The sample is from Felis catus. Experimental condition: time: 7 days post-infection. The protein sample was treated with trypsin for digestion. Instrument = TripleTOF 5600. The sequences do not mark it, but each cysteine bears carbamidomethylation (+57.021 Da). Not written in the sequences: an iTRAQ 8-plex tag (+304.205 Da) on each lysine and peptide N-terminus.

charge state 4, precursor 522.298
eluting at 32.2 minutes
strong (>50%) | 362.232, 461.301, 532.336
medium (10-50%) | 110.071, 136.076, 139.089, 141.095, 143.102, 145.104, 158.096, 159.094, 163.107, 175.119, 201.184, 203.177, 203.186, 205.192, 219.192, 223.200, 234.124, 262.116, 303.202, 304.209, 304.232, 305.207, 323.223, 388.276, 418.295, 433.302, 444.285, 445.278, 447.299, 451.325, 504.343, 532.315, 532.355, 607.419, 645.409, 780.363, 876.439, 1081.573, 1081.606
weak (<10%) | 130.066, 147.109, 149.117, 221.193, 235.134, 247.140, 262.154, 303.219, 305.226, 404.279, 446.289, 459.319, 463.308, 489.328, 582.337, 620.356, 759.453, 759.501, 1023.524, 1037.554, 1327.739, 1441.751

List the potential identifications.
#1 GVAINFVTEEDKR [99%]

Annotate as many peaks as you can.
y1 175.12 | y2 607.42 | y2++ 304.21 | y6 1081.57 | y8 1327.74 | y9 1441.75 | b1 362.23 | b2 461.30 | b3 532.34 | b4 645.41 | b5 759.45 | y1-NH3 158.10 | a2 433.30 | a3 504.34 | internal NF-CO 234.12 | internal NF 262.12